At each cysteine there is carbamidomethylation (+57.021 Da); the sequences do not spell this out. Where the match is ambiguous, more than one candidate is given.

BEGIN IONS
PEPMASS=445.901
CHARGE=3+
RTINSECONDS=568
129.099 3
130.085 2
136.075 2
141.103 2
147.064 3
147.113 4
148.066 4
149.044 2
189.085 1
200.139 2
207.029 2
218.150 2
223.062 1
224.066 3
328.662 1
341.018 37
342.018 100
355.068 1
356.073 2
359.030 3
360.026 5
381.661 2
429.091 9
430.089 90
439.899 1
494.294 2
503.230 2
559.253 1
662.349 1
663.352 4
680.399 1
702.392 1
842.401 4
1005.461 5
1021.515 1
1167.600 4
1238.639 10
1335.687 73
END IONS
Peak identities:
130.085 y1-NH3
136.075 imm Y
141.103 a2
147.113 y1
200.139 y2-H2O
218.150 y2
439.899 parent-H2O^3+
494.294 y4
503.230 b9^2+
680.399 y6
842.401 b8
1005.461 b9
1167.600 y10
1238.639 y11
1335.687 parent
Suggested sequence: PASREDSVYLAK
Assignment confidence: 90%
Elemental formula: C58H94N16O20
Precursor neutral mass: 1334.681 Da
Order not fixed by the main ion series: S3-D6, S7-V8

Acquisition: Sample details: organism: Schwanniomyces etchellsii; strain: CECT 11406; material: yeast cells. Peptides were produced with trypsin as the protease. The mass spectrometer used for acquisition was TripleTOF 6600+.